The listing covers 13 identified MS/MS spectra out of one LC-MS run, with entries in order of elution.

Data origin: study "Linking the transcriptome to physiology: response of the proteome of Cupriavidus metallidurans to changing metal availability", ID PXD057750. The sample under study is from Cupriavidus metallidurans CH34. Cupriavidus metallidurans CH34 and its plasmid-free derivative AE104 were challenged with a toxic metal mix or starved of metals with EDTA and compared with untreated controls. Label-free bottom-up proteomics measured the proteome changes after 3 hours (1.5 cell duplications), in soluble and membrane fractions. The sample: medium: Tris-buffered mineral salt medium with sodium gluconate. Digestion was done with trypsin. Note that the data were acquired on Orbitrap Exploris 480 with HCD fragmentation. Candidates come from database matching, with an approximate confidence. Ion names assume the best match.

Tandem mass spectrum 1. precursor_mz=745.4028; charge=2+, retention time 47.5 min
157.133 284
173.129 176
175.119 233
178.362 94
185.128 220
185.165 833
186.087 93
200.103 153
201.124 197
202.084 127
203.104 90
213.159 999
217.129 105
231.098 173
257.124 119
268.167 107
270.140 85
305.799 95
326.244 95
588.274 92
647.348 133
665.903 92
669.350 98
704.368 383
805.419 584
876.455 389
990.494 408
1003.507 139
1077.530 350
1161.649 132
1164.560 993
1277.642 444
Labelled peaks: {"175.119": "y1 +R", "647.348": "y6", "704.368": "y7 +G", "805.419": "y8 +T", "876.455": "y9 +A", "990.494": "y10 +N", "1077.530": "y11 +S", "1164.560": "y12 +S", "1277.642": "y13 +I", "213.159": "b2 +LV", "326.244": "b3 +I", "185.165": "a2", "173.129": "internal IS-CO", "186.087": "internal NA", "201.124": "internal IS", "202.084": "internal SN"}
Best candidate: LVISSNATGATNSVR (prob. 99%)
Elemental formula: C61H108N20O23; Precursor error: +1.0 ppm; Explained intensity: 76%; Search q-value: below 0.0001

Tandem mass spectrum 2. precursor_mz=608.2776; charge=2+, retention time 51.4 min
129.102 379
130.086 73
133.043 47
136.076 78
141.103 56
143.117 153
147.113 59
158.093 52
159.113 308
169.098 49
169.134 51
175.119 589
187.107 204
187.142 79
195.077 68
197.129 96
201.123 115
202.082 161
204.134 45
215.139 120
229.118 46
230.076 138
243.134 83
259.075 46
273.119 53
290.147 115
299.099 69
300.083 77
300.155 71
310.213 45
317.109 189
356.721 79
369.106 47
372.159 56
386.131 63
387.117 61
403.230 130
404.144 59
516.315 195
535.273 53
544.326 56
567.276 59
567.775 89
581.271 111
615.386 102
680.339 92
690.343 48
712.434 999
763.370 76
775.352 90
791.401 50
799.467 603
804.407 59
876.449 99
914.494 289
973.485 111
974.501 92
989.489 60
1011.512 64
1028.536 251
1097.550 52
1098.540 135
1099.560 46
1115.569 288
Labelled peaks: {"175.119": "y1 +R", "290.147": "y2 +D", "581.271": "y5 +SGF", "680.339": "y6 +V", "158.093": "y1-NH3", "273.119": "y2-NH3", "763.370": "y7-CH4SO", "259.075": "b2-NH3", "372.159": "b3-NH3"}
Best candidate: QM(ox)LM(ox)VSGFDR (prob. 90%)
Elemental formula: C50H82N14O17S2; Precursor error: -1.4 ppm; Explained intensity: 14%; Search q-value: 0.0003

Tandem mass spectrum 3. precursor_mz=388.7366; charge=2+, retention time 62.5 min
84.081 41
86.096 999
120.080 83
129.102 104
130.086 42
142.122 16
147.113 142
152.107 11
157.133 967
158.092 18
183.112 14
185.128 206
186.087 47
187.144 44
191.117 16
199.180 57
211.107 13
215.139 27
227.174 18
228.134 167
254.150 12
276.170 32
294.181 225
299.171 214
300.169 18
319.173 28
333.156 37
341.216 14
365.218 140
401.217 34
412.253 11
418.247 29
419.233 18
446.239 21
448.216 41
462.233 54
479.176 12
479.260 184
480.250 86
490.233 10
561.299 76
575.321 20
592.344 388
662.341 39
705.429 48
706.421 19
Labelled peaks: {"147.113": "y1 +K", "294.181": "y2 +F", "365.218": "y3 +A", "479.260": "y4 +N", "592.344": "y5 +L", "705.429": "y6 +L", "185.128": "b2 +AL", "412.253": "b4 +LN", "129.102": "y1-H2O", "130.086": "y1-NH3", "276.170": "y2-H2O", "462.233": "y4-NH3", "575.321": "y5-NH3", "157.133": "a2", "158.092": "internal NA-CO", "186.087": "internal NA", "199.180": "internal LL-CO", "227.174": "internal LL", "228.134": "internal LN", "299.171": "internal LNA", "333.156": "internal NAF", "341.216": "internal LLN", "446.239": "internal LNAF", "84.081": "immonium K-NH3", "86.096": "immonium L/I", "120.080": "immonium F"}
Best candidate: ALLNAFK (prob. 99%)
Elemental formula: C37H61N9O9; Precursor error: -0.7 ppm; Explained intensity: 88%; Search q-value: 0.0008

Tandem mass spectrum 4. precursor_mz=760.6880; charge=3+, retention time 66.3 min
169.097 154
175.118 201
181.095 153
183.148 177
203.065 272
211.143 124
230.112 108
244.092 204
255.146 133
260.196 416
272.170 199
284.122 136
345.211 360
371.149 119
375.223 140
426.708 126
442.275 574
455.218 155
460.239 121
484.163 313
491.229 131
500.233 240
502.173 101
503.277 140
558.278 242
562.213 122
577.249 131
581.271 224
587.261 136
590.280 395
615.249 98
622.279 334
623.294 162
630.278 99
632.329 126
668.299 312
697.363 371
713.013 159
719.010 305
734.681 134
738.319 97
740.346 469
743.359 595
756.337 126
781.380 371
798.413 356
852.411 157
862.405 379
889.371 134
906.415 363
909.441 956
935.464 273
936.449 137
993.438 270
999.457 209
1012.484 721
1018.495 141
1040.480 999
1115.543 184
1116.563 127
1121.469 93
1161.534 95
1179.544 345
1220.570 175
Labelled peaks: {"345.211": "y3 +PTK", "460.239": "y4 +D", "623.294": "y5 +Y", "738.319": "y6 +D", "906.415": "y8 +PA", "993.438": "y9 +S", "203.065": "b2 +SD", "371.149": "b4 +AP", "743.359": "b8", "889.371": "y8-NH3", "1040.480": "b11-H2O", "284.122": "internal DAP", "562.213": "internal PADYD"}
Best candidate: SDAPIATSSEVTQSPADYDPTK (prob. 90%)
Elemental formula: C96H150N24O40; Precursor error: -0.9 ppm; Explained intensity: 24%; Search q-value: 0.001

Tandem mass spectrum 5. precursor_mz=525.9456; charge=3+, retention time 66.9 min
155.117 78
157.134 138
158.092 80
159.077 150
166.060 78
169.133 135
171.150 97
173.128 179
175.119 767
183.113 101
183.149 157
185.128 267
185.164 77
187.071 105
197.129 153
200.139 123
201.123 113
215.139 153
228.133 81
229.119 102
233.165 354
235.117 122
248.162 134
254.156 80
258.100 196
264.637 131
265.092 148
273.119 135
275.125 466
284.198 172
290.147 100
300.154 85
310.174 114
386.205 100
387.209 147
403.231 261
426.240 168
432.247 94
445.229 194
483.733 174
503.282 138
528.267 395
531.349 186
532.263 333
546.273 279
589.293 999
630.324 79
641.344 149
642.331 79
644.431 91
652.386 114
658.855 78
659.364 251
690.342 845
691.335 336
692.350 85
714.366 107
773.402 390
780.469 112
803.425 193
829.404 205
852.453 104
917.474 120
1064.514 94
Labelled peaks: {"175.119": "y1 +R", "290.147": "y2 +D", "403.231": "y3 +I", "532.263": "y4 +E", "589.293": "y5 +G", "690.342": "y6 +T", "803.425": "y7 +L", "917.474": "y8 +N", "275.125": "b2 +HH", "445.229": "b4 +GL", "546.273": "b5 +T", "659.364": "b6 +L", "773.402": "b7 +N", "387.209": "b7 2+", "158.092": "y1-NH3", "273.119": "y2-NH3", "386.205": "y3-NH3", "528.267": "b5-H2O", "264.637": "b5-H2O 2+", "641.344": "b6-H2O", "692.350": "b13-H2O 2+", "159.077": "internal TG", "187.071": "internal GE", "197.129": "internal LT-H2O", "200.139": "internal LN-CO", "201.123": "internal ID-CO", "215.139": "internal LT", "228.133": "internal LN", "229.119": "internal ID", "300.154": "internal GEI"}
Best candidate: HHGLTLNLTGEIDR (prob. 99%)
Elemental formula: C67H110N22O22; Precursor error: -1.0 ppm; Explained intensity: 61%; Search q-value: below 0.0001

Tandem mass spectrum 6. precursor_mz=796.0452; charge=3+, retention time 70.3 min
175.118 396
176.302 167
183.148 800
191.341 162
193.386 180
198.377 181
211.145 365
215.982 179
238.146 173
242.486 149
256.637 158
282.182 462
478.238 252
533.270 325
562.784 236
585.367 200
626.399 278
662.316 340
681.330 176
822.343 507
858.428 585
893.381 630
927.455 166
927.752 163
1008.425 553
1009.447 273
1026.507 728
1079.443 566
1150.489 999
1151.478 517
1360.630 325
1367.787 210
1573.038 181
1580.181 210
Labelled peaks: {"175.118": "y1 +R", "533.270": "y5", "662.316": "y6 +E", "822.343": "y7 +C(cam)", "893.381": "y8 +A", "1008.425": "y9 +D", "1079.443": "y10 +A", "1150.489": "y11 +A", "1360.630": "y13 +PI", "858.428": "b8", "478.238": "b9 2+ +P", "1026.507": "b10 +A", "183.148": "internal PI-CO", "211.145": "internal PI", "282.182": "internal API"}
Best candidate: TGVKLDDEPAPIAADAC(cam)EATGER (prob. 99%)
Elemental formula: C98H160N28O39S; Precursor error: +0.8 ppm; Explained intensity: 66%; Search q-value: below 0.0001

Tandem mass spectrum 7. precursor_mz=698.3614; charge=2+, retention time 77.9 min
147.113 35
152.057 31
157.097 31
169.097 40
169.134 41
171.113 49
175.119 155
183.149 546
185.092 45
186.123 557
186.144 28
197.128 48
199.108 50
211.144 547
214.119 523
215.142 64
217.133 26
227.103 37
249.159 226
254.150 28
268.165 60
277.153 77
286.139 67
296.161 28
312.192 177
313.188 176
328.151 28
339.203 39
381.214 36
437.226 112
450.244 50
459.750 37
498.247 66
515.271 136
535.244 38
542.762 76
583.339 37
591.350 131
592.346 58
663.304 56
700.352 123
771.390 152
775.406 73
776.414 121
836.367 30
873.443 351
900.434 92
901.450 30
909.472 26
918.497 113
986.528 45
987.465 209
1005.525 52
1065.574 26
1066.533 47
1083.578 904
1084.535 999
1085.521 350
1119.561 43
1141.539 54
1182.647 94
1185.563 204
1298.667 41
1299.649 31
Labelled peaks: {"147.113": "y1 +K", "381.214": "y3 +FS", "591.350": "y5 +PL", "918.497": "y8 +PET", "459.750": "y8 2+", "1005.525": "y9 +S", "1119.561": "y10 +N", "277.153": "b2 +YL", "249.159": "a2"}
Best candidate: YLNSPETPLFSK (prob. 90%)
Elemental formula: C65H98N14O20; Precursor error: +0.0 ppm; Explained intensity: 9%; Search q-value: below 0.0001
Probably mixed in: NVVPLPLQSSADR/2 at m/z 698.38, with y1 175.119, b2 214.119, b3 313.188, y5 535.244, y6 663.304, y8 873.443, y9 986.528, y10 1083.578, y11 1182.647

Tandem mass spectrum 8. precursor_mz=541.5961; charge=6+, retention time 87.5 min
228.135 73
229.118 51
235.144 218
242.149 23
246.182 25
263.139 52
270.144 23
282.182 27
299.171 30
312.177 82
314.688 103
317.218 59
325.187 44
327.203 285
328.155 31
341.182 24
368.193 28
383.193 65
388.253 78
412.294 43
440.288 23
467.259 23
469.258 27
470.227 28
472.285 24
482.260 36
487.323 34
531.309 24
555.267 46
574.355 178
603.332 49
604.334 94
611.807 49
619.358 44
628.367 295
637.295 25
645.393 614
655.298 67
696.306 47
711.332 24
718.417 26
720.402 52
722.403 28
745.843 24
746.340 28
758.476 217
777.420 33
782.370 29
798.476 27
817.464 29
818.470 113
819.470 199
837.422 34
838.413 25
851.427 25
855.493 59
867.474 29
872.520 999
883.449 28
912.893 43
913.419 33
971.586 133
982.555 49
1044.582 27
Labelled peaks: {"312.177": "y2 +HR", "711.332": "y5 +FHD", "782.370": "y6 +A", "555.267": "y10 2+", "611.807": "y11 2+ +L", "696.306": "b12 2+", "745.843": "b13 2+ +V", "746.340": "b13 2+ 13C"}
Best candidate: VGNQAQEHFQHDVYGNVVLGAAQAFHDHR (prob. 90%)
Elemental formula: C142H206N46O43; Precursor error: -0.5 ppm; Explained intensity: 6%; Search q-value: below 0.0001

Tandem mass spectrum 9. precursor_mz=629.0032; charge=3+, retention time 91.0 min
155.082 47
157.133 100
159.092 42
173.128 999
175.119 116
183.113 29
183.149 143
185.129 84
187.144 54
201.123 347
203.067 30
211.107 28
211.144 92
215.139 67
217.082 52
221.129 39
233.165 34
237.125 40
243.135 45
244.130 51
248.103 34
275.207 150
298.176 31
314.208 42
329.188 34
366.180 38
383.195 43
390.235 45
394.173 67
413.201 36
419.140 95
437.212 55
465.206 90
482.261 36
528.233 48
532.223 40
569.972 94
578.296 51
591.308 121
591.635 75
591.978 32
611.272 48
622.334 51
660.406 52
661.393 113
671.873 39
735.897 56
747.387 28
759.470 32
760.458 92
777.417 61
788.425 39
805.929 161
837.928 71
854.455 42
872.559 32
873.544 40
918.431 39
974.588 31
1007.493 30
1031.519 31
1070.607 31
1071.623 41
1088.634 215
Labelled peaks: {"175.119": "y1 +R", "622.334": "y10 2+", "671.873": "y11 2+ +V", "735.897": "y12 2+ +Q", "837.928": "y14 2+ +GM(ox)", "591.308": "y15 3+ +P", "211.144": "b2 +LP", "805.929": "y14-CH4SO 2+", "183.149": "a2"}
Best candidate: LPGM(ox)QVVELDRDLVER (prob. 90%)
Elemental formula: C80H137N23O27S; Precursor error: +5.4 ppm; Explained intensity: 17%; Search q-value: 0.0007

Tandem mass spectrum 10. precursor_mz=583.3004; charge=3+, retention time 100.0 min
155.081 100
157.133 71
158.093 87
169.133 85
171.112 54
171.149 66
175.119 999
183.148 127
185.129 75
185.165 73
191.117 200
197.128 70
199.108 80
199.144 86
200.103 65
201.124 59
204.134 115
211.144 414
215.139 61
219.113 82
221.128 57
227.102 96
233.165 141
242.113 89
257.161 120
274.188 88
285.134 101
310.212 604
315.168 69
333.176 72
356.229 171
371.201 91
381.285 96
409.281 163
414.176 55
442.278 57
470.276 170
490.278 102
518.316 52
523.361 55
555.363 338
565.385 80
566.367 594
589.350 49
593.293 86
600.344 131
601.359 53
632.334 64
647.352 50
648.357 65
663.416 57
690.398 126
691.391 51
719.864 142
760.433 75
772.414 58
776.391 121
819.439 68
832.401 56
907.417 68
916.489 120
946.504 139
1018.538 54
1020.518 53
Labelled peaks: {"175.119": "y1 +R", "490.278": "y4 +ALM", "589.350": "y5 +V", "690.398": "y6 +T", "819.439": "y7 +E", "916.489": "y8 +P", "285.134": "b2 +FH", "414.176": "b3 +E", "832.401": "b7", "158.093": "y1-NH3"}
Best candidate: FHEFTVAPETVALMR (prob. 99%)
Elemental formula: C80H122N20O22S; Precursor error: +1.7 ppm; Explained intensity: 22%; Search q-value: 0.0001

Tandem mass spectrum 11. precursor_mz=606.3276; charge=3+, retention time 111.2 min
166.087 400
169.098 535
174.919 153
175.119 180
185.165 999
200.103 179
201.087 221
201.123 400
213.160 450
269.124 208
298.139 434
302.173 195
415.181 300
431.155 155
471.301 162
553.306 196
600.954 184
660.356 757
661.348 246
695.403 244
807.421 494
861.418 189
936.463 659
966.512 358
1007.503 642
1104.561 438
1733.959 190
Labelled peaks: {"302.173": "y5 2+", "660.356": "y6 +G", "807.421": "y7 +F", "936.463": "y8 +E", "1007.503": "y9 +A", "1104.561": "y10 +P", "213.160": "b2 +LV", "695.403": "b7-H2O", "185.165": "a2", "169.098": "internal PA", "200.103": "internal AQ", "201.087": "internal AE", "201.123": "internal SL", "298.139": "internal PAE", "415.181": "internal GDEL"}
Best candidate: LVAQSLTPAEFGDELVK (prob. 90%)
Elemental formula: C82H133N19O27; Precursor error: -0.5 ppm; Explained intensity: 73%; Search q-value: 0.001

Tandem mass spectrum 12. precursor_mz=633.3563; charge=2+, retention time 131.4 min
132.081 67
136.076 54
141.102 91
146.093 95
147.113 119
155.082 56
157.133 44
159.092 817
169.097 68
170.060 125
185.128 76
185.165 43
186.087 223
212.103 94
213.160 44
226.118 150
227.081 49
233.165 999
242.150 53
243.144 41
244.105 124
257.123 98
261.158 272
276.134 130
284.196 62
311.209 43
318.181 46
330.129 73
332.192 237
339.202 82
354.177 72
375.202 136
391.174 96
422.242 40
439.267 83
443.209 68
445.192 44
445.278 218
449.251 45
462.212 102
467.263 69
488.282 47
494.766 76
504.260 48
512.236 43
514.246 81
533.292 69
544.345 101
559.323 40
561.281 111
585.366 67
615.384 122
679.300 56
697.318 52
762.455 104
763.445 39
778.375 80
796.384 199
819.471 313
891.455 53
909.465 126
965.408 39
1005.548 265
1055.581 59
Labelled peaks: {"147.113": "y1 +K", "332.192": "y3 +AN", "445.278": "y4 +I", "544.345": "y5 +V", "615.384": "y6 +A", "762.455": "y7 +F", "819.471": "y8 +G", "261.158": "b2 +FI", "504.260": "b4 +WG", "1005.548": "b9", "243.144": "y2-H2O", "494.766": "y9-NH3 2+", "233.165": "a2", "157.133": "internal IA-CO", "185.128": "internal IA", "185.165": "internal VI-CO", "186.087": "internal AN", "213.160": "internal VI", "276.134": "internal GFA", "284.196": "internal AVI", "318.181": "internal FAV", "375.202": "internal GFAV", "391.174": "internal WGF", "462.212": "internal WGFA", "159.092": "immonium W"}
Best candidate: FIWGFAVIANK (prob. 99%)
Elemental formula: C64H92N14O13; Precursor error: +1.0 ppm; Explained intensity: 62%; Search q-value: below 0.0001

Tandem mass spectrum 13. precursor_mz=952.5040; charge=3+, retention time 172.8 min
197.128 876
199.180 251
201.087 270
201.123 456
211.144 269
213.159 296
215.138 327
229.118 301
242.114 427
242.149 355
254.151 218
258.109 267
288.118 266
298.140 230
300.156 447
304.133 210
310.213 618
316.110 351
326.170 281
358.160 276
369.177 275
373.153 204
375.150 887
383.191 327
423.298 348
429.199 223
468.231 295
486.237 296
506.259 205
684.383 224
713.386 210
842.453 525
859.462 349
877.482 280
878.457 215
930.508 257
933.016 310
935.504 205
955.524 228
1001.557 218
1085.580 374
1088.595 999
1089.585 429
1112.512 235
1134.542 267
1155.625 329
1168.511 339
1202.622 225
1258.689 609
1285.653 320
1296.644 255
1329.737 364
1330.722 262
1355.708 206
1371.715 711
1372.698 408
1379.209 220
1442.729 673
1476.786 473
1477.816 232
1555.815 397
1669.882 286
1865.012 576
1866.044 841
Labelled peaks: {"684.383": "y6", "842.453": "y8 +SA", "955.524": "y9 +I", "1155.625": "y11 +AE", "1371.715": "y13 +SE", "1442.729": "y14 +A", "1555.815": "y15 +L", "1865.012": "y18 +PVL", "933.016": "y18 2+", "375.150": "b4", "242.114": "b3-H2O", "288.118": "internal TAD", "300.156": "internal ADL", "304.133": "internal AMT", "310.213": "internal LPV", "423.298": "internal LPVL"}
Best candidate: STADLSAMTLPVLLASEAEISAHMGVLK (prob. 90%)
Elemental formula: C124H211N31O41S2; Precursor error: +2.9 ppm; Explained intensity: 31%; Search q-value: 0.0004